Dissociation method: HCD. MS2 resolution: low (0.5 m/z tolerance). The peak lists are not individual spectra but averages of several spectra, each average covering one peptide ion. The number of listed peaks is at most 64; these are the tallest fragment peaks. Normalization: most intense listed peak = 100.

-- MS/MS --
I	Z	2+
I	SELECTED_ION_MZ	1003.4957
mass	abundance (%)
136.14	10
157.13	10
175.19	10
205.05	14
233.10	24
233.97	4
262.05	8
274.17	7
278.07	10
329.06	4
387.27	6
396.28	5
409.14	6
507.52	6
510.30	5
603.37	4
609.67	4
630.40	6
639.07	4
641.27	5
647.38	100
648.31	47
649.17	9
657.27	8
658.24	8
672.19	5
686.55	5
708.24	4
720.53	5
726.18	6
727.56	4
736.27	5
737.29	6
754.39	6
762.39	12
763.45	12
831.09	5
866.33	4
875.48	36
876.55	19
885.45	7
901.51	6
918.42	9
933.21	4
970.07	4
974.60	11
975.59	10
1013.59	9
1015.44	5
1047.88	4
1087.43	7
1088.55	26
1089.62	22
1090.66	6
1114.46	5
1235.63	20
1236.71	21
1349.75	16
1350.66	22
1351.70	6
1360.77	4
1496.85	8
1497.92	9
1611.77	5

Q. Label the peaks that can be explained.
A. 175.19: y1 +R, 274.17: y2 +V, 387.27: y3 +I, 647.38: y5 +PY, 762.39: y6 +D, 875.48: y7 +L, 974.60: y8 +V, 1088.55: y9 +N, 1235.63: y10 +F, 1349.75: y11 +N, 1496.85: y12 +F, 233.10: b2 +TM, 396.28: b3 +Y, 510.30: b4 +N, 657.27: b5 +F, 918.42: b7 +NF, 157.13: y1-H2O, 630.40: y5-NH3, 754.39: b6-NH3, 1015.44: b8-NH3, 1114.46: b9-NH3, 205.05: a2, 136.14: immonium Y, 648.31: y5 M+1, 876.55: y7 M+1, 1089.62: y9 M+1

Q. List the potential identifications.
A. TMYNFNFNVLDPYIVR
Match confidence: 99%
Lower-ranked matches: none

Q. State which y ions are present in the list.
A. y1, y2, y3, y5, y6, y7, y8, y9, y10, y11 and y12.

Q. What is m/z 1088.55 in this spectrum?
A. The ion at m/z 1088.55 is y9, corresponding to the last 9 residues (NVLDPYIVR), charge 1+.